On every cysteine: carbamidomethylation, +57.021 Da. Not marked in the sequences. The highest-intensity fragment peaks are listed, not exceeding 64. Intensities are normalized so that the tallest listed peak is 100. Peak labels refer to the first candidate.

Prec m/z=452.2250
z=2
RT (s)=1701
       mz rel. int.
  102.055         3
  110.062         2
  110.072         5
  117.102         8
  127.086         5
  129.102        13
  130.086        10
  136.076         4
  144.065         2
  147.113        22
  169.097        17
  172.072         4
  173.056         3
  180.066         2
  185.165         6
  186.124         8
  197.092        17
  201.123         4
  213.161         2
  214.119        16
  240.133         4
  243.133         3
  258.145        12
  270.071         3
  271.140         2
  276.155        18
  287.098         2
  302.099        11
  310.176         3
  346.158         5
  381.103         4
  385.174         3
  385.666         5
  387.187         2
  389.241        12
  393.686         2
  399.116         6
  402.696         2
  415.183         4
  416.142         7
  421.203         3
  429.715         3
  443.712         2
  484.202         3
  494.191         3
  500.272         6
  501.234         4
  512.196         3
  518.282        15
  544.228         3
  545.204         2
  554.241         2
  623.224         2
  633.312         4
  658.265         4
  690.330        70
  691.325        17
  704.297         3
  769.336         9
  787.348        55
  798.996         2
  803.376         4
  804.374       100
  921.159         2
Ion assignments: y1 147.113; y2 276.155; y3 389.241; y4 518.282; y5 633.312; y6 690.330; y7 804.374; b2 214.119; b3 271.140; y1-H2O 129.102; y1-NH3 130.086; y2-H2O 258.145; y4-H2O 500.272; y7-NH3 787.348; y7-H2O^2 393.686; b2-NH3 197.092; a2 186.124; parent-NH3^2 443.712; NG internal 172.072; GD internal 173.056; EL internal 243.133; NGD internal 287.098; GDE internal 302.099; GDEL internal 415.183; NGDE internal 416.142; immonium E 102.055
Sequence: VNGDELEK 0.99
Molecular formula: C37H62N10O16; Error: +1.0 ppm; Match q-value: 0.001; From protein: Secretory-abundant heat soluble protein 1 (SAHS1, J7MFT5); Protein positions: 143-150; Taxon: Ramazzottius varieornatus

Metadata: Organisms in this study: Ramazzottius varieornatus and Hypsibius exemplaris. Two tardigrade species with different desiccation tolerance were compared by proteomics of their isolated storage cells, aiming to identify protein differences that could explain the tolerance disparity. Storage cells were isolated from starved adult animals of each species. Recorded for this sample: material: storage cells; treatment: starved 48 h. Proteins were digested with trypsin. Run on Orbitrap Exploris 480, fragmented with HCD.